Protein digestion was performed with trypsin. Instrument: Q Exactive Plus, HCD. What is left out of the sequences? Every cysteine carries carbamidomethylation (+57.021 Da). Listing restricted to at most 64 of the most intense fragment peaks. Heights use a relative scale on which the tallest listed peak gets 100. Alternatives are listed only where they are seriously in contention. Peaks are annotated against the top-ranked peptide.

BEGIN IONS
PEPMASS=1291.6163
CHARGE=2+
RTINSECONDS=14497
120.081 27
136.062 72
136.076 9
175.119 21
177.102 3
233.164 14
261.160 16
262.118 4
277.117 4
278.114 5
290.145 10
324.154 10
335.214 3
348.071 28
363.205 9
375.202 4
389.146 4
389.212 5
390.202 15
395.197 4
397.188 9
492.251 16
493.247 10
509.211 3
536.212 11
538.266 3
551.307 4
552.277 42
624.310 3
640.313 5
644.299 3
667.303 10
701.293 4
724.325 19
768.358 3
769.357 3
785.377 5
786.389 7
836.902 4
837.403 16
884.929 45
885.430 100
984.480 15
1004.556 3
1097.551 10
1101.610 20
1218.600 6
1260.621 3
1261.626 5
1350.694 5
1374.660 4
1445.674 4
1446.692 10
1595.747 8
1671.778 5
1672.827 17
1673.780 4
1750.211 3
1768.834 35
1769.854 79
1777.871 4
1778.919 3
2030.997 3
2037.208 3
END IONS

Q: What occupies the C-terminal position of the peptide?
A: Arginine [R].

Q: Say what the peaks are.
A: F immonium at 120.081, Y immonium at 136.076, y1 at 175.119, a2 at 233.164, b2 at 261.160, int GGF at 262.118, int YGG at 278.114, y2 at 290.145, int PPE at 324.154, y3 at 389.212, b3 at 390.202, int NYLF at 538.266, y4 at 552.277, b6 at 667.303, y6 at 724.325, y7 at 837.403, y15 2+ at 884.929, y8 at 984.480, y9 at 1097.551, y10 at 1260.621, y10 iso1 at 1261.626, y11 at 1374.660, y14 at 1671.778, y15 at 1768.834

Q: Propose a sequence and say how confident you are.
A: LFEYGGFPPEANYLFLGDYVDR
Certainty: 99%
Not ruled out: none in contention

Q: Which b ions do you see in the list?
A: b2, b3 and b6.

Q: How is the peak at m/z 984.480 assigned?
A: m/z 984.480: y8, the last 8 residues (FLGDYVDR), charge 1+.

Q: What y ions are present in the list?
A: y1, y2, y3, y4, y6, y7, y8, y9, y10, y11, y14 and y15.